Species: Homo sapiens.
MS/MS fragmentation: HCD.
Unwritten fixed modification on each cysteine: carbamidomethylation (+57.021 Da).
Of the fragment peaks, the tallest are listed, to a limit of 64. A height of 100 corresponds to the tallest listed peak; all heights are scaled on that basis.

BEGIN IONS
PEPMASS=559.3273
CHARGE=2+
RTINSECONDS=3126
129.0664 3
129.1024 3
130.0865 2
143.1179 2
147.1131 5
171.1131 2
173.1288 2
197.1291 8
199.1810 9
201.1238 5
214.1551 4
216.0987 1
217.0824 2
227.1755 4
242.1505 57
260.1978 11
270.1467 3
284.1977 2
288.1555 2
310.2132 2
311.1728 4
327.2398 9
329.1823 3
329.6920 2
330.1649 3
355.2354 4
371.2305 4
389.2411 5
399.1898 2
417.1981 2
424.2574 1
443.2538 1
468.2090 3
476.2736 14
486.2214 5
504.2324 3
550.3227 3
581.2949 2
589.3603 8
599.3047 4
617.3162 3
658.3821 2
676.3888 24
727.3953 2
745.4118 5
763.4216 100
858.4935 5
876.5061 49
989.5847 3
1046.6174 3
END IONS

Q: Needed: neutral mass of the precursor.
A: 1116.640 Da, from (m/z − 1.00728) × 2.

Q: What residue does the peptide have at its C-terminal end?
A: K, lysine.

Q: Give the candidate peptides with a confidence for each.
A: {"AGLLSSISELK": "almost certain"}

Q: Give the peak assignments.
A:
mz,ion
129.0664,b2
129.1024,y1-H2O
130.0865,y1-NH3
143.1179,internal GL-CO
147.1131,y1
171.1131,internal GL
173.1288,internal LS-CO
199.1810,internal LL-CO
201.1238,internal LS
214.1551,a3
217.0824,internal SE
227.1755,internal LL
242.1505,b3
260.1978,y2
270.1467,internal LSS-H2O
284.1977,internal GLL
288.1555,internal LSS
327.2398,a4
329.6920,y6-H2O^2
330.1649,internal ISE
355.2354,b4
371.2305,y3-H2O
389.2411,y3
417.1981,internal SISE
424.2574,b5-H2O
443.2538,internal ISEL
476.2736,y4
550.3227,precursor-H2O^2
589.3603,y5
658.3821,y6-H2O
676.3888,y6
745.4118,y7-H2O
763.4216,y7
858.4935,y8-H2O
876.5061,y8
989.5847,y9
1046.6174,y10